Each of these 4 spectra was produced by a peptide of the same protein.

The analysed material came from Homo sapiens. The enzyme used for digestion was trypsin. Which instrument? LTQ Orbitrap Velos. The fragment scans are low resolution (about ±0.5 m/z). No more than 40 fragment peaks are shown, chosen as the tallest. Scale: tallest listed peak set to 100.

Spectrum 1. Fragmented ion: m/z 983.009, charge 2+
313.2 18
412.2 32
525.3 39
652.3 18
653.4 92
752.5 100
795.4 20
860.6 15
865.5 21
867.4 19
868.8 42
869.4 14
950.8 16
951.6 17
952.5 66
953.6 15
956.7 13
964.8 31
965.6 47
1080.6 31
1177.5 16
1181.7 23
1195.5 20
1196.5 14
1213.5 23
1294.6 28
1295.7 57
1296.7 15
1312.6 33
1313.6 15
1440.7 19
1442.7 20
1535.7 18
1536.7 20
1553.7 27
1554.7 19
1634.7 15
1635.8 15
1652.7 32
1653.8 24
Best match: EVFFM[+15.9949]NTQSIVQLVQR[+10.0083]
Certainty: 99%
Interpreted peaks:
313.2 18 y2
412.2 32 y3
525.3 39 y4
652.3 18 b5-H2O
653.4 92 y5
752.5 100 y6
795.4 20 y13^2
860.6 15 ?
865.5 21 y7
867.4 19 b7-H2O
868.8 42 y14^2
869.4 14 ?
950.8 16 ?
951.6 17 ?
952.5 66 y8
953.6 15 y8 13C
956.7 13 ?
964.8 31 ?
965.6 47 ?
1080.6 31 y9
1177.5 16 ?
1181.7 23 y10
1195.5 20 b10-H2O
1196.5 14 ?
1213.5 23 b10
1294.6 28 b11-H2O
1295.7 57 y11
1296.7 15 y11 13C
1312.6 33 b11
1313.6 15 b11 13C
1440.7 19 b12
1442.7 20 y12
1535.7 18 b13-H2O
1536.7 20 b13-NH3
1553.7 27 b13
1554.7 19 b13 13C
1634.7 15 b14-H2O
1635.8 15 ?
1652.7 32 b14
1653.8 24 b14 13C

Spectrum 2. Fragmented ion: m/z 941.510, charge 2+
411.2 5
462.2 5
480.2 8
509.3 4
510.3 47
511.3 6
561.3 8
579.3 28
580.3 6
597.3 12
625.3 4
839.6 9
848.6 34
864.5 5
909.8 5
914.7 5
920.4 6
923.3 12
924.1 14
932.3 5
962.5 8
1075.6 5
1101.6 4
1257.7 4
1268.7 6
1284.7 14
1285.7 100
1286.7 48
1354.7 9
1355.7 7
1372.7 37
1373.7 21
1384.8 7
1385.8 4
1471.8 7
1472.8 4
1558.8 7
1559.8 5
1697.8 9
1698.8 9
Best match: SVHSSVPLLNSK[+8.0142]DPIDR[+10.0083]
Certainty: 99%
Interpreted peaks:
411.2 5 b4
462.2 5 ?
480.2 8 b5-H2O
509.3 4 ?
510.3 47 y4
511.3 6 y4 13C
561.3 8 b11^2
579.3 28 b6-H2O
580.3 6 ?
597.3 12 b6
625.3 4 y5
839.6 9 y15-H2O^2
848.6 34 y15^2 or y7
864.5 5 ?
909.8 5 ?
914.7 5 ?
920.4 6 b9
923.3 12 ?
924.1 14 ?
932.3 5 ?
962.5 8 y8
1075.6 5 y9
1101.6 4 ?
1257.7 4 b12
1268.7 6 y11-NH3
1284.7 14 ?
1285.7 100 y11
1286.7 48 y11 13C
1354.7 9 b13-H2O
1355.7 7 ?
1372.7 37 b13
1373.7 21 b13 13C
1384.8 7 y12
1385.8 4 y12 13C
1471.8 7 y13
1472.8 4 y13 13C
1558.8 7 y14
1559.8 5 y14 13C
1697.8 9 b16
1698.8 9 b16 13C

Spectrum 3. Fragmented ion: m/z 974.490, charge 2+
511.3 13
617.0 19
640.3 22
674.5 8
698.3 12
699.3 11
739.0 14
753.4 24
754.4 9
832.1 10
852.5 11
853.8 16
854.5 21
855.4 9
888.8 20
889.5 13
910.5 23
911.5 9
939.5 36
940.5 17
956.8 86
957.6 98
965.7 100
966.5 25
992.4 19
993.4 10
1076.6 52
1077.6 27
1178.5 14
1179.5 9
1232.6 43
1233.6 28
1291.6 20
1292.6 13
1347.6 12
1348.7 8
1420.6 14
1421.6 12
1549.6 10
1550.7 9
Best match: QLTEEDGVHSVIEENIK[+8.0142]
Certainty: 99%
Interpreted peaks:
511.3 13 y4
617.0 19 y11^2
640.3 22 y5
674.5 8 y12^2
698.3 12 b6-H2O
699.3 11 ?
739.0 14 y13^2
753.4 24 y6
754.4 9 y6 13C
832.1 10 ?
852.5 11 y7
853.8 16 ?
854.5 21 ?
855.4 9 ?
888.8 20 ?
889.5 13 ?
910.5 23 y16^2
911.5 9 ?
939.5 36 y8
940.5 17 y8 13C
956.8 86 ?
957.6 98 ?
965.7 100 parent-H2O^2
966.5 25 ?
992.4 19 b9-NH3
993.4 10 b9-NH3 13C
1076.6 52 y9
1077.6 27 y9 13C
1178.5 14 b11-NH3
1179.5 9 b11-NH3 13C
1232.6 43 y11
1233.6 28 y11 13C
1291.6 20 b12-NH3
1292.6 13 b12-NH3 13C
1347.6 12 y12
1348.7 8 y12 13C
1420.6 14 b13-NH3
1421.6 12 b13-NH3 13C
1549.6 10 b14-NH3
1550.7 9 b14-NH3 13C

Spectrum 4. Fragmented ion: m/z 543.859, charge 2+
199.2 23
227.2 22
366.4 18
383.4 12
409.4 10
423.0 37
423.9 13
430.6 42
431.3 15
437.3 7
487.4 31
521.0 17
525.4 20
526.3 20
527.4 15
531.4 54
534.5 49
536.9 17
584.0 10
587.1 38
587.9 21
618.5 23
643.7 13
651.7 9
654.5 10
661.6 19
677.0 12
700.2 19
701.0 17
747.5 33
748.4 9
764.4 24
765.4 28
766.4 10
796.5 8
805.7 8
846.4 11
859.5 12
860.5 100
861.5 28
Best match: LLLEDLVK[+8.0142]K[+8.0142]
Certainty: 99%
Interpreted peaks:
199.2 23 a2
227.2 22 b2
366.4 18 ?
383.4 12 ?
409.4 10 ?
423.0 37 ?
423.9 13 ?
430.6 42 y7^2
431.3 15 ?
437.3 7 ?
487.4 31 y8^2
521.0 17 ?
525.4 20 ?
526.3 20 ?
527.4 15 ?
531.4 54 ?
534.5 49 parent-H2O^2
536.9 17 ?
584.0 10 ?
587.1 38 ?
587.9 21 ?
618.5 23 y5
643.7 13 ?
651.7 9 ?
654.5 10 ?
661.6 19 ?
677.0 12 ?
700.2 19 ?
701.0 17 ?
747.5 33 y6
748.4 9 y6 13C
764.4 24 ?
765.4 28 ?
766.4 10 ?
796.5 8 b7
805.7 8 ?
846.4 11 ?
859.5 12 ?
860.5 100 y7
861.5 28 y7 13C

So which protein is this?
Acetyl-CoA carboxylase 1 (ACACA, Q13085).